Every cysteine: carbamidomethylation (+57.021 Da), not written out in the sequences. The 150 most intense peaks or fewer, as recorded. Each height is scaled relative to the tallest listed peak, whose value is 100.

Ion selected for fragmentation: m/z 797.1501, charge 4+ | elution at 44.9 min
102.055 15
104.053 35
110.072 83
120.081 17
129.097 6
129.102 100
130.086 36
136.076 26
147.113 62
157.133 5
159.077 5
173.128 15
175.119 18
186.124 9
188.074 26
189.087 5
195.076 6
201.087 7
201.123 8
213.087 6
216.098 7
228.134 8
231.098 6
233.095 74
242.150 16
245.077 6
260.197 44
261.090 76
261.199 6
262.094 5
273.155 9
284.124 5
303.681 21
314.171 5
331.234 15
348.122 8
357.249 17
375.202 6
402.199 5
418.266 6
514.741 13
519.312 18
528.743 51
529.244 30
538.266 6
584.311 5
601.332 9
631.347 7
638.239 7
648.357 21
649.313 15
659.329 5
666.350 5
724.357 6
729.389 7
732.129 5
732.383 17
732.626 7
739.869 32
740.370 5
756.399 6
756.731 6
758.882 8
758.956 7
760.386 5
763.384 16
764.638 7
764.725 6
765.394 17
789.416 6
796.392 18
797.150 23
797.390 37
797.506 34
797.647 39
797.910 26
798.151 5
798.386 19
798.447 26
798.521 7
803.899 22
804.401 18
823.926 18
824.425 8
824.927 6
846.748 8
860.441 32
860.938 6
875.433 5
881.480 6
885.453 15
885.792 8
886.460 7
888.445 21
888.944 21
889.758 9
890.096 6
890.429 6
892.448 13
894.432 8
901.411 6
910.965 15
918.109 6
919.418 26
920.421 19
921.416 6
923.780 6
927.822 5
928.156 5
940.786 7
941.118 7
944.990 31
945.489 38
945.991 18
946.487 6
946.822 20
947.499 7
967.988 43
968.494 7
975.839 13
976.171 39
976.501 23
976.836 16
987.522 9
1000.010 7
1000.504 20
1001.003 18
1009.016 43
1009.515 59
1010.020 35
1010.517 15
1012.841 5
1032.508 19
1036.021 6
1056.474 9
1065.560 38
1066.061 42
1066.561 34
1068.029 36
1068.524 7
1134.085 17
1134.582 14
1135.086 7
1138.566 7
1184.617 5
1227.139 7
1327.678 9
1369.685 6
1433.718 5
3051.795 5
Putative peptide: MESGKEASVHIQLEGRPSILEMDETSALK, 99%
Calculated monoisotopic mass: 3184.5744 Da; Mass error: -1.0 ppm; Matched intensity: 64%; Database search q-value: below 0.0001; Protein: Integrin alpha-4 (ITGA4, P13612); Measured neutral mass: 3184.571 Da; Stretches of unproven order: M1-E2, K5-A7, G15-R16, P17-E21
Fragment matches:
147.113 y1
260.197 y2
331.234 y3
418.266 y4
519.312 y5
648.357 y6
763.384 y7
894.432 y8
1433.718 y13
823.926 y15^2+
888.445 y16^2+
944.990 y17^2+
1009.016 y18^2+
1065.560 y19^2+
1134.085 y20^2+
756.399 y20^3+
789.416 y21^3+
1227.139 y22^2+
927.822 y25^3+
946.822 y26^3+
975.839 y27^3+
732.129 y27^4+
261.090 b2
348.122 b3
919.418 b9
1056.474 b10
528.743 b10^2+
649.313 b12^2+
764.725 b21^3+
846.748 b23^3+
889.758 b24^3+
129.102 y1-H2O
130.086 y1-NH3
201.123 y4-NH3^2+
1000.010 y18-H2O^2+
1000.504 y18-NH3^2+
901.411 b9-H2O
233.095 a2
797.150 precursor^4+
159.077 int AS
186.124 int GK
189.087 int TS
201.087 int EA
213.087 int ET-H2O
231.098 int ET
242.150 int IQ
245.077 int DE
273.155 int SGK
402.199 int ESGK
102.055 imm. E
104.053 imm. M
110.072 imm. H
261.199 y2 iso1
262.094 b2 iso1
529.244 b10^2+ iso1
732.383 y27^4+ iso1
756.731 y20^3+ iso1
824.425 y15^2+ iso1
824.927 y15^2+ iso2
888.944 y16^2+ iso1
890.096 b24^3+ iso1
890.429 b24^3+ iso2
920.421 b9 iso1
928.156 y25^3+ iso1
945.489 y17^2+ iso1
945.991 y17^2+ iso2
946.487 y17^2+ iso3
976.171 y27^3+ iso1
976.501 y27^3+ iso2
976.836 y27^3+ iso3
1001.003 y18-NH3^2+ iso1
1009.515 y18^2+ iso1
1010.020 y18^2+ iso2
1010.517 y18^2+ iso3
1066.061 y19^2+ iso1
1066.561 y19^2+ iso2
1134.582 y20^2+ iso1
1135.086 y20^2+ iso2

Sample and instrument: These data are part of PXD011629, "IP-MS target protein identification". Conditions of this sample: material: SDS-PAGE gel band of immunoprecipitate; treatment: immunoprecipitation with monoclonal antibody; extract: antibody pull-down, in-gel digest. The peptides come from proteins digested with trypsin. Fragmented by HCD.